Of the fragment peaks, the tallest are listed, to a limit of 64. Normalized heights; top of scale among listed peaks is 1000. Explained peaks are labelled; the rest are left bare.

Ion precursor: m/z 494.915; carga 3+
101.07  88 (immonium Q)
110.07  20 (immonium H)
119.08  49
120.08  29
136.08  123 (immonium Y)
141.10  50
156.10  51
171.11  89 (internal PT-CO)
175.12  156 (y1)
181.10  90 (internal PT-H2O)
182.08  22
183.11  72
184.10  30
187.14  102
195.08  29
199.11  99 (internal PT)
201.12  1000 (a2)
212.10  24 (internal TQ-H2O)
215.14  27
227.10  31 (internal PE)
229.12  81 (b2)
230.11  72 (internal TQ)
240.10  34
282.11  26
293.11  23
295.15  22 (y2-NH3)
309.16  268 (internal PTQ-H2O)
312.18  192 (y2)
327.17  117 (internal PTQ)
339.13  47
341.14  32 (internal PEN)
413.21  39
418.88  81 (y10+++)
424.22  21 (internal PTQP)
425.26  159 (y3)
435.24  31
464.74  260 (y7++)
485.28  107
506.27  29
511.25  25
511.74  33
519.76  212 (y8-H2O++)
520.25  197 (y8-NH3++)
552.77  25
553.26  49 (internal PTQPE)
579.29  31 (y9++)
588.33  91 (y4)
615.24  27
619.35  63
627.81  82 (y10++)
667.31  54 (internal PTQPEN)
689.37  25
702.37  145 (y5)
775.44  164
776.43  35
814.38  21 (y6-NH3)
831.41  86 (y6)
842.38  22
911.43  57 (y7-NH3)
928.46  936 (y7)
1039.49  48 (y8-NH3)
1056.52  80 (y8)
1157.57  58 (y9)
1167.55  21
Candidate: DLPTQPENYLHR 99%
PTMs: none; Elemental formula: C65H99N19O21; Calculated monoisotopic mass: 1481.7263 Da; Bond coverage: 10 of 11; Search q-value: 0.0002; Observed mass: 1481.723 Da; Peptide ends: one end was not made by the enzyme

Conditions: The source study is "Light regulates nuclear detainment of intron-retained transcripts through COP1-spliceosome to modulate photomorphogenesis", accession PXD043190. Biological source: Arabidopsis thaliana. Experimental condition: genotype: DCS2 overexpression (YFP tag); treatment: immunoprecipitation bait DCS2 (YFP tag). Digest: trypsin. Fragmentation was carried out by HCD, with Orbitrap Fusion as the instrument.